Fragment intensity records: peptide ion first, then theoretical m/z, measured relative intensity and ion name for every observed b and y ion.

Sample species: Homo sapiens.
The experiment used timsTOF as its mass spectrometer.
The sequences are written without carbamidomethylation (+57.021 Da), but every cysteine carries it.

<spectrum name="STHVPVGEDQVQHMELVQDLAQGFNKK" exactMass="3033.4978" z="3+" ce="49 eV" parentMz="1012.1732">
<Mz>275.208 326.146 425.214 593.341 721.399 807.400 879.454 905.520 1065.500 1305.653</Mz>
<RelativeIntensity>62 80 78 74 22 29 100 42 51 47</RelativeIntensity>
<assignment>"y2" "b3" "b4" "y5" "y6" "b8" "y15^2" "y8" "b19^2" "y23^2"</assignment>
</spectrum>

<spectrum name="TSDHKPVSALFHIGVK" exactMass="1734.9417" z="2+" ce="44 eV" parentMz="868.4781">
<Mz>416.287 441.173 553.346 569.268 700.414 765.389 923.458 971.567 1167.688 1183.611 1320.670</Mz>
<RelativeIntensity>43 68 44 100 40 36 43 43 21 20 38</RelativeIntensity>
<assignment>"y4" "b4" "y5" "b5" "y6" "b7" "b9" "y9" "y11" "b11" "b12"</assignment>
</spectrum>

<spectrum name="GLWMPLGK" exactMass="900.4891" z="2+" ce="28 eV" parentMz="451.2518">
<Mz>317.218 414.271 545.312 585.285 698.369 731.391</Mz>
<RelativeIntensity>100 92 71 40 65 43</RelativeIntensity>
<assignment>"y3" "y4" "y5" "b5" "b6" "y6"</assignment>
</spectrum>

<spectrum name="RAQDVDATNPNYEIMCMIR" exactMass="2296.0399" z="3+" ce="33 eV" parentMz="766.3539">
<Mz>471.231 534.757 570.299 579.274 663.804 673.310 685.326 710.315 756.363 823.399 857.411 952.441 971.429 971.454 1035.458 1326.600</Mz>
<RelativeIntensity>35 49 5 24 100 28 34 18 21 31 11 39 30 20 12 30</RelativeIntensity>
<assignment>"b4" "b10^2" "b5" "y4" "y10^2" "b12^2" "b6" "y5" "b7" "y6" "b8" "y7" "y16^2" "b9" "y17^2" "y10"</assignment>
</spectrum>